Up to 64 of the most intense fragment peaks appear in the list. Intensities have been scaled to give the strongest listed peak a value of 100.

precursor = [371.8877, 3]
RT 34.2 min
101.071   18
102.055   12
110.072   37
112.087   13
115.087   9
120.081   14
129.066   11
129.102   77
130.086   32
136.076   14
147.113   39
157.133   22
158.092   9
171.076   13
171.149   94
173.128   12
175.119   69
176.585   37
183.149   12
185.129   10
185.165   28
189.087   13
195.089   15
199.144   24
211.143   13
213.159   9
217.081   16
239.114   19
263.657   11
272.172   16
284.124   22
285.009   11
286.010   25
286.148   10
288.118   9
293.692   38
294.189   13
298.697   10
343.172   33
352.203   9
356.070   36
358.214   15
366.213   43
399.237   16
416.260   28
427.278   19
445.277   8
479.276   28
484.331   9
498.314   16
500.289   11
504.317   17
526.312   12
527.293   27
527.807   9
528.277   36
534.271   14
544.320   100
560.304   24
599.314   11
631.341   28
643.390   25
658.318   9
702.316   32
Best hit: RLEEAALRR, 99%
Calculated monoisotopic mass: 1112.6414 Da
Error: -0.2 ppm
Intensity explained: 22%
Residues whose order the peaks leave open: L2-E3, A6-R8
What each peak is: {"y1": 175.119, "y5++": 293.692, "y6++": 358.214, "y8++": 479.276, "b3": 399.237, "b4": 528.277, "b5": 599.314, "y1-NH3": 158.092, "y3-NH3": 427.278, "y4-NH3": 498.314, "parent-NH3+++": 366.213, "immonium E": 102.055, "immonium R-NH3": 112.087}

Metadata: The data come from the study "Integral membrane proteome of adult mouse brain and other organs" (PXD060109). Sample: Mus musculus. The protease here was trypsin.